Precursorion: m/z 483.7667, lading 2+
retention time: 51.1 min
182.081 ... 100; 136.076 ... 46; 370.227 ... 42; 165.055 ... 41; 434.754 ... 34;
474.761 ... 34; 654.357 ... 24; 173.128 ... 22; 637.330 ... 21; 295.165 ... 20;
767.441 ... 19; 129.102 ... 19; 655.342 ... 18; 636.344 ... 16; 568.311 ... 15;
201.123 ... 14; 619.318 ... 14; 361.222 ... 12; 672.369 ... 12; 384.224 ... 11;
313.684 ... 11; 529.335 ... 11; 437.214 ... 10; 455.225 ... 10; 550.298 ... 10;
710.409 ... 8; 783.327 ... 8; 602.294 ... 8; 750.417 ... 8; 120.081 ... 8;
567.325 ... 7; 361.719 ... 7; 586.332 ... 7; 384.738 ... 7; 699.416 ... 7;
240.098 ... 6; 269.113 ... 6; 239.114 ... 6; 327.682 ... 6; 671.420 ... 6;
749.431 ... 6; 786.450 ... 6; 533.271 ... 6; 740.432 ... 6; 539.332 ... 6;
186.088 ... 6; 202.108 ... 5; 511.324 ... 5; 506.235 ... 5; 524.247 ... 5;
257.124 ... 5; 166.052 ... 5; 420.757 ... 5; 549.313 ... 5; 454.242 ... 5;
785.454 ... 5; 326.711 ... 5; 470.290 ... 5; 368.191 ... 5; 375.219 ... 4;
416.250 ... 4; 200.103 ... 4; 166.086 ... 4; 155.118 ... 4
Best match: QQKSISLY, 90%
Modified residues: none
Molecular formula: C43H71N11O14
Theoretical neutral mass: 965.5182 Da
Bond coverage: 3 of 7
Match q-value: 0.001
Protein match: Transmembrane protein 131 (TMEM131, Q92545)
Position in protein: 94-101
Measured neutral mass: 965.519 Da
Annotated peaks: 182.08 -> y1, 136.08 -> immonium Y, 474.76 -> p-H2O++, 654.36 -> b6-H2O, 173.13 -> internal-SI-CO, 295.17 -> y2, 767.44 -> b7-H2O, 655.34 -> b6-NH3, 568.31 -> b5-NH3, 201.12 -> internal-SI, 672.37 -> b6, 384.22 -> b7-H2O++, 455.23 -> b4-NH3, 710.41 -> y6, 567.33 -> b5-H2O, 240.10 -> b2-NH3, 239.11 -> b2-H2O, 327.68 -> b6-H2O++, 257.12 -> b2, 454.24 -> b4-H2O, 785.45 -> b7, 368.19 -> b3-NH3, 416.25 -> internal-KSIS

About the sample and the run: Sample species: Homo sapiens. The sample: extract: HLA-I bound peptides (immunoprecipitation). The spectra come from peptides that were not subjected to protease digestion. MS instrument: Orbitrap Fusion Lumos | fragmentation: HCD.